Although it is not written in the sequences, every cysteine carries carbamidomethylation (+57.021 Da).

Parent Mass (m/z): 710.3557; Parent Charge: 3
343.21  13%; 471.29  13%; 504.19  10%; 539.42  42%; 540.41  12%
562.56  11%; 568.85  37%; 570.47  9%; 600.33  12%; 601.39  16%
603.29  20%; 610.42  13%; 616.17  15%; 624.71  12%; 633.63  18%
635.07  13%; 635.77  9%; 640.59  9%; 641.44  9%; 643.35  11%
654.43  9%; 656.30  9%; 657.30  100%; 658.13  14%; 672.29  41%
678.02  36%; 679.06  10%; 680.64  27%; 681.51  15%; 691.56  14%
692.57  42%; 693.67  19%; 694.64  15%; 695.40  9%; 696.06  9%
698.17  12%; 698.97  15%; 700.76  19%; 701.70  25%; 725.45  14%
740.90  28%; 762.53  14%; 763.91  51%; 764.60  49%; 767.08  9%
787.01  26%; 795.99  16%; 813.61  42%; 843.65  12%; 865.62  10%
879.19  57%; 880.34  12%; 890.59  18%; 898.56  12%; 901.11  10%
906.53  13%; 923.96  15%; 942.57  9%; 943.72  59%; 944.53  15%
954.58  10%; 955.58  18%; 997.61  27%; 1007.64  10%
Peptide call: DKEMVTAAQQDAAEAVKPAR
Certainty: 0.99
Molecular formula: C88H149N27O32S
Monoisotopic mass: 2128.0583 Da
Precursor error: -6.1 ppm
Matched intensity: 31%
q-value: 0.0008
Protein's organism: Chlamydomonas reinhardtii
Matched peaks: [(343.21, "y3"), (471.29, "y4"), (504.19, "b4"), (570.47, "y5"), (603.29, "b5"), (672.29, "y19^3"), (678.02, "y13^2"), (680.64, "b13^2"), (763.91, "y15^2"), (813.61, "y16^2"), (879.19, "y17^2"), (942.57, "b18^2"), (943.72, "y18^2"), (1007.64, "y19^2")]

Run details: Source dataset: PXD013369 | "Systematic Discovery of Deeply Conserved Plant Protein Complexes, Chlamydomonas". Sample organism: Chlamydomonas reinhardtii. Recorded for this sample: run type: fraction series; strain: UTEX 2337 (cell wall-less); material: whole cells; extract: nuclear extract (CelLytic PN kit); method: size exclusion fractionation (BioSep-SEC-s4000), Orbitrap Fusion; fraction: 34. The protease here was trypsin. Fragment masses are of low resolution, good to about 0.5 m/z.